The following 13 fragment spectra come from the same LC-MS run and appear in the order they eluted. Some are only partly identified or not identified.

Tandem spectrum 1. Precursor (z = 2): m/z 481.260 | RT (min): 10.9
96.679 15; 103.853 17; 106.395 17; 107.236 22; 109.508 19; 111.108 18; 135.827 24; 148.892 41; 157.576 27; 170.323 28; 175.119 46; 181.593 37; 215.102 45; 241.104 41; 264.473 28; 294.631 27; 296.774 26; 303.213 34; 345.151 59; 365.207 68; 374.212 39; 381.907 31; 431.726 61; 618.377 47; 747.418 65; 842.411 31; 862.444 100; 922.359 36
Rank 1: VDEMK(+56.03)KR (85%)
Ions assigned: {"y(1) +R": 175.12, "y(2) +K": 303.21, "y(4) +MK(+56.03)": 618.38, "y(5) +E": 747.42, "y(5) 2+": 374.21, "y(6) +D": 862.44, "y(6) 2+": 431.73, "b(2) +VD": 215.10, "y(5)-H2O 2+": 365.21}

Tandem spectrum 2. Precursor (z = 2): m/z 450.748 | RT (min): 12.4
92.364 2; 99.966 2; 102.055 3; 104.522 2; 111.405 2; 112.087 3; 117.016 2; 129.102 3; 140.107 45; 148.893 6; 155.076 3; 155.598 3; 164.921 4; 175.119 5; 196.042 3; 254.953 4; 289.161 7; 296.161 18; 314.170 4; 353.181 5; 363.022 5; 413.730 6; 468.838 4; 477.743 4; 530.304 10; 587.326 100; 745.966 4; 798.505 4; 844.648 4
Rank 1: EK(+56.03)GGK(+56.03)NR (90%)
Ions assigned: {"y(1) +R": 175.12, "y(2) +N": 289.16, "y(4) +GK(+56.03)": 530.30, "y(5) +G": 587.33, "b(2) +EK(+56.03)": 314.17, "b(2)-H2O": 296.16, "b(3)-H2O": 353.18, "a(1)": 102.06, "immonium R-NH3": 112.09}

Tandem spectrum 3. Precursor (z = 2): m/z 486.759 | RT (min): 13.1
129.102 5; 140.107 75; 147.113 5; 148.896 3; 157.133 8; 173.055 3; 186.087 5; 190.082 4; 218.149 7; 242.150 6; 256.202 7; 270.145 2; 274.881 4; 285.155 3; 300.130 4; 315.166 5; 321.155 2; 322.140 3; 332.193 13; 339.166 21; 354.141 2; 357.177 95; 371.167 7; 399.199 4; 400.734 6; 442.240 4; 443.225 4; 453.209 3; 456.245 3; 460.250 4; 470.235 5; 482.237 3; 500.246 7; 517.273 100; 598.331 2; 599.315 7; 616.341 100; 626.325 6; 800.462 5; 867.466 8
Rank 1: DGK(+56.03)VGQNAK (90%)
Ions assigned: {"y(1) +K": 147.11, "y(2) +A": 218.15, "y(3) +N": 332.19, "y(4) +Q": 460.25, "y(5) +G": 517.27, "y(6) +V": 616.34, "y(7) +K(+56.03)": 800.46, "y(7) 2+": 400.73, "b(2) +DG": 173.06, "b(3) +K(+56.03)": 357.18, "b(4) +V": 456.25, "y(1)-H2O": 129.10, "y(3)-NH3": 315.17, "y(4)-H2O": 442.24, "y(4)-NH3": 443.23, "y(5)-NH3": 500.25, "y(6)-NH3": 599.32, "b(3)-H2O": 339.17, "int(GQ)": 186.09, "int(GK(+56.03))": 242.15, "int(VGQ)": 285.16, "int(GQN)": 300.13, "int(GQNA)": 371.17, "int(VGQN)": 399.20}

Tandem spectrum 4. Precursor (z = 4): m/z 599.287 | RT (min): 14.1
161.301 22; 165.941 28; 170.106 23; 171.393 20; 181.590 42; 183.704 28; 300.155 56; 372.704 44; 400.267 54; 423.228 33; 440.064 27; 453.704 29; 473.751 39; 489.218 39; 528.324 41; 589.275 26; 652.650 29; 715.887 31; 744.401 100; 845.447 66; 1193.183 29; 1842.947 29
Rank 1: (+56.03)-KDDQPHEAAQGSGATTSEQPKR (30%) or K(+56.03)DDQPHEAAQGSGATTSEQPKR (10%)
Too few site-determining ions to place the modification firmly.
Ions assigned (top candidate): {"y(3) +PKR": 400.27, "y(4) +Q": 528.32, "y(6) +SE": 744.40, "y(6) 2+": 372.70, "y(7) +T": 845.45, "y(7) 2+": 423.23, "y(8) 2+ +T": 473.75, "b(2) +(+56.03)-KD": 300.16, "b(7) 2+": 453.70, "b(8) 2+ +A": 489.22}

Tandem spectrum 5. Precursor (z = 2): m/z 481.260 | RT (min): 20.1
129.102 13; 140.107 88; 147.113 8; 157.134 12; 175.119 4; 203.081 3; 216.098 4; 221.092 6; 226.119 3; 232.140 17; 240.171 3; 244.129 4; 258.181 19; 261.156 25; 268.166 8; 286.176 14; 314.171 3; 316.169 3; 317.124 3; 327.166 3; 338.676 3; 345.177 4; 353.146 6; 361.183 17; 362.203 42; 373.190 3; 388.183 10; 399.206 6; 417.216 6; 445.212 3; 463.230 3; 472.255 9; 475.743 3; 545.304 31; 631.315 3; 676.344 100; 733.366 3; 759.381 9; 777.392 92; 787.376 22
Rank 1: K(+56.03)TMK(+56.03)EGR (80%) or (+56.03)-KTMK(+56.03)EGR (5%)
Too few site-determining ions to place the modification firmly.
Ions assigned (top candidate): {"y(1) +R": 175.12, "y(2) +G": 232.14, "y(3) +E": 361.18, "y(4) +K(+56.03)": 545.30, "y(5) +M": 676.34, "y(5) 2+": 338.68, "y(6) +T": 777.39, "b(2) +K(+56.03)T": 286.18, "b(3) +M": 417.22, "y(6)-H2O": 759.38, "b(2)-H2O": 268.17, "b(3)-H2O": 399.21, "a(1)": 157.13, "a(2)": 258.18, "precursor-H2O 2+": 472.26, "int(K(+56.03)E)": 314.17, "int(MK(+56.03))": 316.17, "int(MK(+56.03)E)": 445.21}

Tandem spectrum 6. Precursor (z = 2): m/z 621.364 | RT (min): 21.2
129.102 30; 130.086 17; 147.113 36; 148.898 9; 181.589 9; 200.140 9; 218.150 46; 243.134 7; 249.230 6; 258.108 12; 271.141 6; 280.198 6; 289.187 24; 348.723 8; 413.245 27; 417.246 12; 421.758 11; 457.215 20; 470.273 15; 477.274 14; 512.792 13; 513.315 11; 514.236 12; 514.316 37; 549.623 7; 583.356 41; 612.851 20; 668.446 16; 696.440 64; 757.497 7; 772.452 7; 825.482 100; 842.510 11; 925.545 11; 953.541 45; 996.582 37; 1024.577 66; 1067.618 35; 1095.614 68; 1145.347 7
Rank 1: RK(+56.03)EIIEQAAK (90%)
Ions assigned: {"y(1) +K": 147.11, "y(2) +A": 218.15, "y(3) +A": 289.19, "y(4) +Q": 417.25, "y(7) +IIE": 772.45, "b(3) +RK(+56.03)E": 470.27, "b(4) +I": 583.36, "b(5) +I": 696.44, "b(5) 2+": 348.72, "b(6) +E": 825.48, "b(6) 2+": 413.25, "b(7) +Q": 953.54, "b(7) 2+": 477.27, "b(8) +A": 1024.58, "b(8) 2+": 512.79, "b(9) +A": 1095.61, "y(1)-H2O": 129.10, "y(1)-NH3": 130.09, "y(2)-H2O": 200.14, "y(9)-H2O": 1067.62, "a(5)": 668.45, "a(7)": 925.55, "a(8)": 996.58, "precursor-NH3 2+": 612.85, "int(EI)": 243.13, "int(EQ)": 258.11, "int(QAA)": 271.14}

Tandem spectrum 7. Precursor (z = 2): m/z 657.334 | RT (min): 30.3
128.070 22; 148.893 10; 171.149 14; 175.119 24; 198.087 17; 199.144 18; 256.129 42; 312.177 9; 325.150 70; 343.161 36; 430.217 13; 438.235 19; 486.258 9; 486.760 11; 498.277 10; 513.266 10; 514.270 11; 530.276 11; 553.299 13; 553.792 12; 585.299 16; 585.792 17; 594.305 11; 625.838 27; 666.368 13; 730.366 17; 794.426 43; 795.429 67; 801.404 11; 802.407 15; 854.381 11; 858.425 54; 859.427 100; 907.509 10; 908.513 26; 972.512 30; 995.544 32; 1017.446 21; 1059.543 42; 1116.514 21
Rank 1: unassigned

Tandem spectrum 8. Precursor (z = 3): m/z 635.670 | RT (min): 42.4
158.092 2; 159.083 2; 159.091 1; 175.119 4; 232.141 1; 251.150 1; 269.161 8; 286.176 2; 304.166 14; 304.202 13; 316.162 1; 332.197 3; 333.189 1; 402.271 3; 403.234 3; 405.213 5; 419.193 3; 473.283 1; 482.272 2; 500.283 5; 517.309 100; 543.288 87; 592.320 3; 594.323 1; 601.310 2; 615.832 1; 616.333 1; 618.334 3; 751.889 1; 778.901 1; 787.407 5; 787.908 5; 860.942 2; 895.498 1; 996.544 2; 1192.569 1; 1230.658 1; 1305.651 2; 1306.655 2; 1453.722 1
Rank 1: K(+56.03)FAGQSPHTGAQGSLIHL (35%)
Ions assigned: {"y(2) +HL": 269.16, "y(9)": 895.50, "y(10) +T": 996.54, "y(12) +PH": 1230.66, "y(12) 2+": 615.83, "y(15) 2+ +GQS": 751.89, "y(16) 2+ +A": 787.41, "y(17) 2+ +F": 860.94, "b(2) +K(+56.03)F": 332.20, "b(3) +A": 403.23, "y(2)-H2O": 251.15, "y(16)-NH3 2+": 778.90, "a(2)": 304.20, "y(12) 2+ M+1": 616.33, "y(16) 2+ M+1": 787.91}

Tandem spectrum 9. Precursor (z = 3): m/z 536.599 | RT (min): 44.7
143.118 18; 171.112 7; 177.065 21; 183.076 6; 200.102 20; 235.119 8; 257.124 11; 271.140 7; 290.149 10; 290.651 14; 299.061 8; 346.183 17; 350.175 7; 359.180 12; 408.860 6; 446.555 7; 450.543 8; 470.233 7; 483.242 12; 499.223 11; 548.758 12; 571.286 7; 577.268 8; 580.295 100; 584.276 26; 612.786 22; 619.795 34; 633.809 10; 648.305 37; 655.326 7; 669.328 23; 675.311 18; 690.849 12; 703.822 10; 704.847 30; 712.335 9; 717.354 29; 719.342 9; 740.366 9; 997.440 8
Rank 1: GAAAAMTATTGGAVAGSSR (35%)
Ions assigned: {"y(14) 2+": 633.81, "y(15) 2+ +A": 669.33, "y(16) 2+ +A": 704.85, "y(16) 3+": 470.23, "y(17) 2+ +A": 740.37, "b(3) +GAA": 200.10, "b(4) +A": 271.14}

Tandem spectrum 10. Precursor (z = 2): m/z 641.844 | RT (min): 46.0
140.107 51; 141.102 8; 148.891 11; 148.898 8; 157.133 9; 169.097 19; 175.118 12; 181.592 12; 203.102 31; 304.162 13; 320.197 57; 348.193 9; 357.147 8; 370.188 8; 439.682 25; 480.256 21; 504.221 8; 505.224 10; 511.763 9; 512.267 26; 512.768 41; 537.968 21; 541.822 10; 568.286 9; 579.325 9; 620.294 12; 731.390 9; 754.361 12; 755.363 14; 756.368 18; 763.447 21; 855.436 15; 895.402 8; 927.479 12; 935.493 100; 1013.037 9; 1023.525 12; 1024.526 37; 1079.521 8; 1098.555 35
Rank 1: K(+56.03)YGDK(+56.03)VTFGR (85%)
Ions assigned: {"y(1) +R": 175.12, "y(4) +TFG": 480.26, "y(5) +V": 579.33, "y(6) +K(+56.03)": 763.45, "y(8) +GD": 935.49, "y(9) +Y": 1098.56, "b(2) +K(+56.03)Y": 348.19, "a(1)": 157.13, "a(2)": 320.20}

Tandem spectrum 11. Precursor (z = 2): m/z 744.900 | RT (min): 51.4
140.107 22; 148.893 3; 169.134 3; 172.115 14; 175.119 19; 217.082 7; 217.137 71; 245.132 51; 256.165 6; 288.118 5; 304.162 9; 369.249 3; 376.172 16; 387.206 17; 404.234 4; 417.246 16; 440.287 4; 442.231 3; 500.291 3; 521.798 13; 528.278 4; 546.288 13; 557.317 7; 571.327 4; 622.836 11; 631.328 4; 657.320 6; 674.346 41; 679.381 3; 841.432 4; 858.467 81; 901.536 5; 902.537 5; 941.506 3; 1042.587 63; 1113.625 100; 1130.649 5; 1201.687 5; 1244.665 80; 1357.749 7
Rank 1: MLMAK(+56.03)K(+56.03)QELER (90%)
Ions assigned: {"y(1) +R": 175.12, "y(2) +E": 304.16, "y(3) +L": 417.25, "y(4) +E": 546.29, "y(5) +Q": 674.35, "y(6) +K(+56.03)": 858.47, "y(7) +K(+56.03)": 1042.59, "y(7) 2+": 521.80, "y(8) +A": 1113.63, "y(8) 2+": 557.32, "y(9) +M": 1244.67, "y(9) 2+": 622.84, "y(10) +L": 1357.75, "y(10) 2+": 679.38, "b(2) +ML": 245.13, "b(3) +M": 376.17, "b(5) +AK(+56.03)": 631.33, "y(4)-H2O": 528.28, "y(5)-NH3": 657.32, "a(2)": 217.14, "int(AK(+56.03))": 256.17, "int(K(+56.03)K(+56.03))": 369.25, "int(MAK(+56.03))": 387.21, "int(AK(+56.03)K(+56.03))": 440.29, "int(K(+56.03)QE)": 442.23, "int(LMAK(+56.03))": 500.29, "int(MAK(+56.03)K(+56.03))": 571.33}

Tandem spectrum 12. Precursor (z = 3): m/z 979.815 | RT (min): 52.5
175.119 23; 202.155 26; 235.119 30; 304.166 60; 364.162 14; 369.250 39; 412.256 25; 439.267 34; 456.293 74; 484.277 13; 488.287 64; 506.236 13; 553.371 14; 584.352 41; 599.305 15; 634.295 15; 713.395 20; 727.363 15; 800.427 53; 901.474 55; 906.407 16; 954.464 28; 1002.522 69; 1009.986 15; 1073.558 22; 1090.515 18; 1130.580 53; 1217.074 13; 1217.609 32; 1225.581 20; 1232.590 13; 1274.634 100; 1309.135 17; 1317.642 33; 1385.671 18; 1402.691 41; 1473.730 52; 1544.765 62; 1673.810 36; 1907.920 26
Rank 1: LPDSVSFNDAAAISMVGMTAWHM(+15.99)LVTR isolated at M+1 (35%)
Ions assigned: {"y(1) +R": 175.12, "y(9)": 1130.58, "b(6)": 599.31, "b(19)": 1907.92}

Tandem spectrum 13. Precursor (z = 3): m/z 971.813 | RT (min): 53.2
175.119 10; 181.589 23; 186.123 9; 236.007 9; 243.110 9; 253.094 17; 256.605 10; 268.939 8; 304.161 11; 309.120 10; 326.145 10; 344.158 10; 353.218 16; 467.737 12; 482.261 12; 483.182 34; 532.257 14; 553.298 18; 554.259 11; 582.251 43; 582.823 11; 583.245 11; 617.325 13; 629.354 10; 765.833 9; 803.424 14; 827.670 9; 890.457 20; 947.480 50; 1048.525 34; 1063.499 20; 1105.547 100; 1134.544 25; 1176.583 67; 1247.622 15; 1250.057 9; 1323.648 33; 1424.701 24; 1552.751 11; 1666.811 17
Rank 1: TEHDVPAK(+56.03)EAINQTFAGTGSSVK(+56.03)EER (90%)
Ions assigned: {"y(1) +R": 175.12, "y(2) +E": 304.16, "y(4) +K(+56.03)E": 617.33, "y(6) +SV": 803.42, "y(7) +S": 890.46, "y(8) +G": 947.48, "y(9) +T": 1048.53, "y(10) +G": 1105.55, "y(11) +A": 1176.58, "y(12) +F": 1323.65, "y(13) +T": 1424.70, "y(14) +Q": 1552.75, "y(15) +N": 1666.81, "b(4)": 483.18, "b(5) +V": 582.25, "b(8) 2+ +PAK(+56.03)": 467.74, "b(9) +E": 1063.50, "b(9) 2+": 532.26, "b(10) +A": 1134.54, "b(11) +I": 1247.62, "a(5)": 554.26, "int(NQ)": 243.11, "int(HD)": 253.09, "int(NQT-H2O)": 326.15, "int(NQT)": 344.16, "int(PAK(+56.03))": 353.22, "int(PAK(+56.03)E)": 482.26, "int(PAK(+56.03)EA)": 553.30}

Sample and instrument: Comparative proteomics of histones and chromatin proteins across eukaryotes and archaea, to map histone post-translational modifications and reconstruct chromatin evolution. Histones were acid-extracted from diverse species and analysed by LC-MS/MS; this deposit holds a single run from Acanthamoeba castellanii. Conditions of this sample: organism: Acanthamoeba castellanii; extract: acid-extracted histones. For digestion, trypsin was used. How were the spectra acquired? On Orbitrap Fusion Lumos, using HCD.